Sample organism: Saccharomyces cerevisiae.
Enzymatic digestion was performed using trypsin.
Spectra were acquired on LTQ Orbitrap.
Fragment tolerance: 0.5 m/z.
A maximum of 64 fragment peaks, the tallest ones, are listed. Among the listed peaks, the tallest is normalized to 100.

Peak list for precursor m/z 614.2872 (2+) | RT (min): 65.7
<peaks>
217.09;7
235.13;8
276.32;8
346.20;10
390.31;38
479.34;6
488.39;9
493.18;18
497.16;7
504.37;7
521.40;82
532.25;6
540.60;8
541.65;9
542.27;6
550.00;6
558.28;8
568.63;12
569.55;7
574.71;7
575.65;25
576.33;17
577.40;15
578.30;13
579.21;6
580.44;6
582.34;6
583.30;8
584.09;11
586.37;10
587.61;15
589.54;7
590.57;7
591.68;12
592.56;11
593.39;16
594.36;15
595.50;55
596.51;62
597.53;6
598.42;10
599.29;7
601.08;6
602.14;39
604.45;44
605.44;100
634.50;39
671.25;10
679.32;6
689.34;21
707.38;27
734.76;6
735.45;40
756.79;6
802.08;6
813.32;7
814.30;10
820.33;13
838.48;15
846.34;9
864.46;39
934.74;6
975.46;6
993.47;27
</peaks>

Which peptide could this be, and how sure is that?
FSEETLMNTR (prob. 99%)

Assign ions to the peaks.
217.09  b2-H2O
235.13  b2
276.32  y2
346.20  b3-H2O
390.31  y3
493.18  b4
504.37  y4-NH3
521.40  y4
576.33  b5-H2O
594.36  b5
605.44  prec-H2O 2+
634.50  y5
689.34  b6-H2O
707.38  b6
735.45  y6
838.48  b7
864.46  y7
975.46  y8-H2O
993.47  y8

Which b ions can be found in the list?
b2, b4, b5, b6 and b7.

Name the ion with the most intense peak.
The peak at m/z 605.44 is assigned to prec-H2O 2+, which represents the whole peptide after loss of water.